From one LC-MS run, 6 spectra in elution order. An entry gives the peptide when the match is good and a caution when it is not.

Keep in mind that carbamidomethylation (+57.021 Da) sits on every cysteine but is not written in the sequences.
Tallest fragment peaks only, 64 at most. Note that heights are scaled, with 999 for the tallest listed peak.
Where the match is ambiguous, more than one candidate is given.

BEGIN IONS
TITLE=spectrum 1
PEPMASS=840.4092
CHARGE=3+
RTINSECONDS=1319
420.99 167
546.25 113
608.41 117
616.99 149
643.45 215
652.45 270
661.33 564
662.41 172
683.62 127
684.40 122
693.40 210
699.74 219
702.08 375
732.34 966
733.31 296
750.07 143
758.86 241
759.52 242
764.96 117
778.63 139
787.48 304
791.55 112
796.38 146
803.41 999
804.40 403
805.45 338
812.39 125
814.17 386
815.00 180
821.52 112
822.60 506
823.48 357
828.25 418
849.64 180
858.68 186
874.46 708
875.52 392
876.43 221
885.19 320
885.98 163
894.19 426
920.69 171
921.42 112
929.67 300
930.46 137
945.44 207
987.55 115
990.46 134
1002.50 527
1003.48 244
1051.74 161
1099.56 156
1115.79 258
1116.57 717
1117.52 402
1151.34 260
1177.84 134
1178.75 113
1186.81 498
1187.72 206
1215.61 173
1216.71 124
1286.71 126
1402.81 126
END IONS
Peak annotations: 546.25 (y5), 661.33 (y6), 732.34 (y7), 803.41 (y8), 874.46 (y9), 945.44 (y10), 1002.50 (y11), 1116.57 (y12), 1215.61 (y13), 1286.71 (y14), 764.96 (y17++), 990.46 (b12), 616.99 (b15++), 652.45 (b16++), 1402.81 (b17), 702.08 (b17++), 758.86 (b18++), 787.48 (b19++), 858.68 (b21++), 894.19 (b22++), 929.67 (b23++), 1051.74 (b25++), 1186.81 (b28++), 1099.56 (y12-NH3), 750.07 (b18-H2O++), 778.63 (b19-H2O++), 849.64 (b21-H2O++), 885.19 (b22-H2O++), 920.69 (b23-H2O++), 814.17 (y18++ or b20-H2O++), 1115.79 (b26++ or y26-H2O++), 1151.34 (b27++ or y27-H2O++), 662.41 (y6 M+1), 733.31 (y7 M+1), 804.40 (y8 M+1), 875.52 (y9 M+1), 1003.48 (y11 M+1), 1117.52 (y12 M+1), 1216.71 (y13 M+1)
Sequence: KAASSSSSAGGVNGAAVNGAAAADEQAAK via the M+1 peak
Match confidence: 98%

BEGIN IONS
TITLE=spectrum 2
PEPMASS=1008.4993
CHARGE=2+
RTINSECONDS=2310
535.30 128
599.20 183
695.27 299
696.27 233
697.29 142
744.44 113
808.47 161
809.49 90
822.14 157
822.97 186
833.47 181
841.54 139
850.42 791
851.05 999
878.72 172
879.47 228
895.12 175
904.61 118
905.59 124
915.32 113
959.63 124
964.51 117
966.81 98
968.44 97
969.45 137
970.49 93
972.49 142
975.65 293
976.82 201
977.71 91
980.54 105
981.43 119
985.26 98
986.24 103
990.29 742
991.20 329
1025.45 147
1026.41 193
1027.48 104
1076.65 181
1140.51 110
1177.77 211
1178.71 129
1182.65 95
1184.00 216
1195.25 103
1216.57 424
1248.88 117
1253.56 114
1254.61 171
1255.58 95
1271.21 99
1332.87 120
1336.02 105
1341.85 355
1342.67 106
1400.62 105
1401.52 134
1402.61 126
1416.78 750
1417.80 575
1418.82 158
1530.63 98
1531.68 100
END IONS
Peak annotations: 833.47 (y9), 904.61 (y10), 975.65 (y11), 1076.65 (y12), 1177.77 (y13), 1416.78 (y16), 744.44 (y17++), 850.42 (y19++), 599.20 (b6), 696.27 (b7), 1182.65 (b13), 976.82 (y11 M+1), 1178.71 (y13 M+1), 1417.80 (y16 M+1)
Sequence: DAEPDAPAATTAATATTAAVAK via the M+1 peak
Match confidence: 99%

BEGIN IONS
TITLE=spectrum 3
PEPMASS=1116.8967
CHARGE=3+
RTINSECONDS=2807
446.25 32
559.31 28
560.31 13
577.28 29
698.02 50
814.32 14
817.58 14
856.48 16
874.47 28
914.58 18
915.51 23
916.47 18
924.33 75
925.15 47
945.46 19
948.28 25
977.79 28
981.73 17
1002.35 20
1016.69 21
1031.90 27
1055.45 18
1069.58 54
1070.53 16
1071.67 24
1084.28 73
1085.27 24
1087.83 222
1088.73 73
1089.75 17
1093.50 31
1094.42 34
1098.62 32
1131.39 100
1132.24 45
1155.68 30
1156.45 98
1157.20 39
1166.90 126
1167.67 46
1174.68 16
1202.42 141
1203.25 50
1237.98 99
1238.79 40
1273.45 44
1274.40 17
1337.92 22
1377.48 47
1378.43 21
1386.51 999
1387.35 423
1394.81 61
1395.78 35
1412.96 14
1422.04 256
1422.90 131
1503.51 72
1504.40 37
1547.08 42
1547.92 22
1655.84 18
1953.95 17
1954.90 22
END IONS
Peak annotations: 1071.67 (y11), 1394.81 (y14), 698.02 (y14++), 924.33 (y19++), 1087.83 (y22++), 1131.39 (y23++), 1166.90 (y24++), 1202.42 (y25++), 1237.98 (y26++), 1273.45 (y27++), 1337.92 (y28++), 1422.04 (y30++), 948.28 (y30+++), 1503.51 (y31++), 1547.08 (y32++), 1031.90 (y32+++), 577.28 (b6), 874.47 (b9), 1016.69 (b11), 1174.68 (b13), 1953.95 (b21), 977.79 (b21++), 559.31 (b6-H2O), 1156.45 (b13-H2O), 1386.51 (y29++ or b15), 560.31 (b6-H2O M+1), 1395.78 (y14 M+1), 1954.90 (b21 M+1)
Sequence: AALSYAPEAAAASPDDGRPAAPPEPLLASTSAPSK via the M+1 peak
Match confidence: 90%

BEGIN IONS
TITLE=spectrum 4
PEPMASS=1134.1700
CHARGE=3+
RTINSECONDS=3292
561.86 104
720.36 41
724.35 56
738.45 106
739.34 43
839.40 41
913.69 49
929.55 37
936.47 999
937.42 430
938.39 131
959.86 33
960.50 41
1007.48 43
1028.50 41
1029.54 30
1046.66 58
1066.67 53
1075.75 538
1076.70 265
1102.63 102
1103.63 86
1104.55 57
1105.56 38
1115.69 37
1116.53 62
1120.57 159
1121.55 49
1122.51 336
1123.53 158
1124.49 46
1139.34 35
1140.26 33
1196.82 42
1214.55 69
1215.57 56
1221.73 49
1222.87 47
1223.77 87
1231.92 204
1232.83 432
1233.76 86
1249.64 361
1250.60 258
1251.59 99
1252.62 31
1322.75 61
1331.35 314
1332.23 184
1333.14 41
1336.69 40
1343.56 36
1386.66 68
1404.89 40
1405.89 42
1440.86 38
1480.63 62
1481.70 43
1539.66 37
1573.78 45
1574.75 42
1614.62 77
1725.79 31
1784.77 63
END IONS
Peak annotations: 724.35 (y6), 839.40 (y7), 936.47 (y8), 1122.51 (y9), 561.86 (y9++), 1336.69 (y11), 1480.63 (y13), 1075.75 (y19++), 1196.82 (y21++), 1331.35 (y24++), 1404.89 (y25++), 738.45 (b7), 1007.48 (b10), 1120.57 (b11), 1249.64 (b12), 1573.78 (b15), 1231.92 (b23++), 720.36 (b7-H2O), 1102.63 (b11-H2O), 739.34 (b7 M+1), 937.42 (y8 M+1), 1103.63 (b11-H2O M+1), 1121.55 (b11 M+1), 1123.53 (y9 M+1), 1250.60 (b12 M+1), 1481.70 (y13 M+1), 1574.75 (b15 M+1)
Sequence: LIGGSYM(+15.99)PGDIEPNLCNAGSDVWPDCQGFGR via the M+2 peak
Match confidence: 80%
Other possibilities: LIGGSYM(+15.99)PGDIEPNLCN(+0.98)AGSDVWPDCQGFGR via the M+1 peak (5%)

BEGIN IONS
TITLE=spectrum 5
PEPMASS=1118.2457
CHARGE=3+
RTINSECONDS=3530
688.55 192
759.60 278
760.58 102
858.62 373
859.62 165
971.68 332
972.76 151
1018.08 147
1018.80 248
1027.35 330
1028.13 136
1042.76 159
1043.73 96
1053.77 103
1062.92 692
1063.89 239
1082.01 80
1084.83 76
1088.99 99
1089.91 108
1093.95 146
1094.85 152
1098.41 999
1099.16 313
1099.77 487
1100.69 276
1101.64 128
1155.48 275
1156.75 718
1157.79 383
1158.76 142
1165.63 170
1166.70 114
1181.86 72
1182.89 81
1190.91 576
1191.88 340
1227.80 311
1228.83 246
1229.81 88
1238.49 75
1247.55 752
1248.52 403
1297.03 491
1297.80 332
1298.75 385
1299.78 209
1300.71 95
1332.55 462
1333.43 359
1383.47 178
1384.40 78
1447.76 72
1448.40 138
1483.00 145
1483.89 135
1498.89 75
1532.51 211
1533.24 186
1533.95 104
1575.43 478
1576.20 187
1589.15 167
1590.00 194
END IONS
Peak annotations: 688.55 (y6), 759.60 (y7), 858.62 (y8), 971.68 (y9), 1042.76 (y10), 1099.77 (y11), 1156.75 (y12), 1227.80 (y13), 1298.75 (y14), 1498.89 (y16), 1093.95 (y23++), 1165.63 (b12), 1027.35 (b21++), 1062.92 (b22++), 1098.41 (b23++), 1190.91 (b26++), 1247.55 (b27++), 1297.03 (b28++), 1332.55 (b29++), 1483.00 (b32++), 1532.51 (b33++), 1589.15 (b34++), 1084.83 (y23-H2O++), 1018.08 (b21-H2O++), 1181.86 (b26-H2O++), 760.58 (y7 M+1), 859.62 (y8 M+1), 972.76 (y9 M+1), 1043.73 (y10 M+1), 1100.69 (y11 M+1), 1157.79 (y12 M+1), 1166.70 (b12 M+1), 1228.83 (y13 M+1), 1299.78 (y14 M+1)
Sequence: GHHTAGDVATFAPGGYEIASLAAGGAIVATEAVLR via the M+2 peak
Match confidence: 90%

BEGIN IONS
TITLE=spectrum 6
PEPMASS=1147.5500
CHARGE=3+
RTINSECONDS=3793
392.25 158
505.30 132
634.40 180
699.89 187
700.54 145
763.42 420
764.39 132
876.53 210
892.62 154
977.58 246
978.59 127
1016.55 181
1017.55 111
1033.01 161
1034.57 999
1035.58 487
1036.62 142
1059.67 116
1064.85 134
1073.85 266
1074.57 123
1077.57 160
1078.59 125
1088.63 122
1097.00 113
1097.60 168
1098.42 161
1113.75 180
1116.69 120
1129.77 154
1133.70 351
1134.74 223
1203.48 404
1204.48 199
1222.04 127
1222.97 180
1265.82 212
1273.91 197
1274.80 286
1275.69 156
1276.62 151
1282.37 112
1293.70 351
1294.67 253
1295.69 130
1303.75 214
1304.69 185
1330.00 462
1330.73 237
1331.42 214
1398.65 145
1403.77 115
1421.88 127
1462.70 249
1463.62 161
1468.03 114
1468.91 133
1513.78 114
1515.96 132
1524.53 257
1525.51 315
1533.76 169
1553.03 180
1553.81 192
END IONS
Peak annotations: 392.25 (y3), 505.30 (y4), 634.40 (y5), 763.42 (y6), 876.53 (y7), 977.58 (y8), 1034.57 (y9), 1133.70 (y10), 1303.75 (y12), 1073.85 (y20++), 892.62 (b8), 1077.57 (b10), 1293.70 (b12), 1033.01 (b19++), 1097.00 (b21++), 1203.48 (b23++), 1282.37 (b25++), 1468.03 (b28++), 1524.53 (b29++), 1553.03 (b30++), 1330.00 (b26-H2O++), 1059.67 (b20-H2O++ or b10-H2O), 764.39 (y6 M+1), 978.59 (y8 M+1), 1035.58 (y9 M+1), 1078.59 (b10 M+1), 1134.74 (y10 M+1), 1294.67 (b12 M+1), 1304.69 (y12 M+1)
Sequence: MTLVSNFVGQSEPLDDEMAAGLVGTLEELGCR via the M+2 peak
Match confidence: 90%

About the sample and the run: Source species: Chlamydomonas reinhardtii. Sample conditions: run type: fraction series; material: whole cells; fraction: 50. Protein digestion was performed with trypsin. MS2 fragmentation method: CID. Fragments were measured at unit resolution, so match them within 0.5 m/z.